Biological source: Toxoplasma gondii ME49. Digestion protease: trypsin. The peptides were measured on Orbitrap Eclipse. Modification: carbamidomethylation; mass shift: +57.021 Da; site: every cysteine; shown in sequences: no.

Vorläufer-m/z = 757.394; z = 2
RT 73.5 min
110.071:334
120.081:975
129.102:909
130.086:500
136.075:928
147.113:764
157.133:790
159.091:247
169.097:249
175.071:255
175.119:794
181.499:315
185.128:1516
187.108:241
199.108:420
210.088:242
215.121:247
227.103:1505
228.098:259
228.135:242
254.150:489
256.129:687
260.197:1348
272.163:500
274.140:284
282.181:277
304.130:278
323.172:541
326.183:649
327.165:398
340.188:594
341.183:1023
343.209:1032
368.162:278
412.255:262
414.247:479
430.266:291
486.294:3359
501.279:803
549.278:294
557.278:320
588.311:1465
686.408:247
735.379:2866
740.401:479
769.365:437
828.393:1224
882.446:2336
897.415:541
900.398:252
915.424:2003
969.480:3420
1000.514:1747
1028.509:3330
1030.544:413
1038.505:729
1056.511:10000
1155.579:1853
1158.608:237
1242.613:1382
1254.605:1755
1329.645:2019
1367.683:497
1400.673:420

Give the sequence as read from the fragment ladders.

The neutral mass is 1512.773 Da for the 2+ precursor at m/z 757.394.

y ladder as read from the C-terminus, with water plus a proton (19.018) as the base:
y1 175.119: +156.101 = R
y3 343.209: +168.090 = a gap, perhaps A + P
y4 414.247: +71.038 = A
y5 501.279: +87.032 = S
y6 588.311: +87.032 = S
y7 735.379: +147.068 = F
y8 882.446: +147.067 = F
y9 969.480: +87.034 = S
y10 1056.511: +87.031 = S
y11 1155.579: +99.068 = V
y12 1242.613: +87.034 = S
y13 1329.645: +87.032 = S
y14 1400.673: +71.028 = A
MH+ minus the last y ion: 113.11 = L/I

b series, N-terminal end first, starting from the mass of a proton (1.007):
b2 185.128: +184.121 = a gap, perhaps A + L/I
b3 272.163: +87.035 = S

Sequence with mass gaps: LASSVSSFFSSA[gap 168.090]R. L = Leu or Ile.

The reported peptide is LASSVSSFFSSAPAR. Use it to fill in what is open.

The gap of 168.090 is PA, calculated 168.090.
Calculated mass 1512.757 Da; observed 1512.773 Da.

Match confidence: 90%
Fragment ions:
1056.511,y10
969.480,y9
735.379,y7
882.446,y8
1329.645,y13
1155.579,y11
185.128,b2
588.311,y6
1242.613,y12
343.209,y3
341.183,b4-H2O
120.081,F immonium
501.279,y5
175.119,y1
157.133,a2
1038.505,y10-H2O
256.129,int(SAP)
326.183,y3-NH3
272.163,b3
254.150,b3-H2O
414.247,y4
1400.673,y14
327.165,int(SAPA)
274.140,int(SSV)
175.071,int(SS)
169.097,int(AP)
187.108,int(SV)